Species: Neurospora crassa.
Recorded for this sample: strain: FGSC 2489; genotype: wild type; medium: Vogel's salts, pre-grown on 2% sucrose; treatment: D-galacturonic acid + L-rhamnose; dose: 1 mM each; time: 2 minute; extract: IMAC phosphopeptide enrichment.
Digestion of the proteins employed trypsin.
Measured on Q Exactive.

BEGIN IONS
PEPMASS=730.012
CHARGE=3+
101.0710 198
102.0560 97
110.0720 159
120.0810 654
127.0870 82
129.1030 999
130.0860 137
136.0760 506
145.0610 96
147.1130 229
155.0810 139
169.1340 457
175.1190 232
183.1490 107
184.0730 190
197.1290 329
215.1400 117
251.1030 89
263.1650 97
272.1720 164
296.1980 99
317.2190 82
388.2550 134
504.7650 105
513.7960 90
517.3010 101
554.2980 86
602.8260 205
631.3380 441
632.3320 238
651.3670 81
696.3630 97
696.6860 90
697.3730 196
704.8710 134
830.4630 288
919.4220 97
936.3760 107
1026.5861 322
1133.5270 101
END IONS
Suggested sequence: SGQS(ph)EEHQAKPVVVDEAGLK (confidence 0.70); else S(ph)GQSEEHQAKPVVVDEAGLK (confidence 0.20)
Taxon: Neurospora crassa
Peak labels, assuming the first: 129.1030 y1-H2O; 1026.5861 y10; 830.4630 y8; 632.3320 y6; 147.1130 y1; 101.0710 Imm-Q; 110.0720 Imm-H; 130.0860 y1-NH3; 388.2550 y4; 936.3760 b9-H3PO4; 517.3010 y5; 296.1980 internal-PVV; 102.0560 Imm-E; 145.0610 b2; 513.7960 y10^2; 317.2190 y3